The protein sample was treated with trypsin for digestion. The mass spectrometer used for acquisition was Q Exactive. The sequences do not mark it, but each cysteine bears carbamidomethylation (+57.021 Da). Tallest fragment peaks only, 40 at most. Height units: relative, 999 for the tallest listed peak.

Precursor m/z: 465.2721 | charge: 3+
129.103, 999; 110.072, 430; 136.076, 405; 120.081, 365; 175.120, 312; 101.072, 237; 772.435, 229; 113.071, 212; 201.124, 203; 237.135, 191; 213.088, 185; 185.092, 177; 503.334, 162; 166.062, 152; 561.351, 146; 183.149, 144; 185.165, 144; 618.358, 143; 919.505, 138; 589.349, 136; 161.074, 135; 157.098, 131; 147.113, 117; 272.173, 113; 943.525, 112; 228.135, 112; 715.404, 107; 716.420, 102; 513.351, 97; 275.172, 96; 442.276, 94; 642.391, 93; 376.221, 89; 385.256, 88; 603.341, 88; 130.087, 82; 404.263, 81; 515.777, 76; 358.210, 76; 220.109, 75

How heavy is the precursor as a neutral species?
Multiplying (m/z − 1.00728) by 3 gives a neutral mass of 1392.794 Da.

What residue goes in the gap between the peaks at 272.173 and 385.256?
Gap of 113.083 observed, consistent with residue mass 113.084 for leucine or isoleucine (L/I).

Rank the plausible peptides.
RVVSFYEKLPR
Confidence in the match: 0.99

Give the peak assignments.
175.120 [y1]; 272.173 [y2]; 385.256 [y3]; 513.351 [y4]; 642.391 [y5]; 442.276 [b4]; 589.349 [b5]; 120.081 [b2-NH3++]; 561.351 [a5]; 136.076 [imm Y]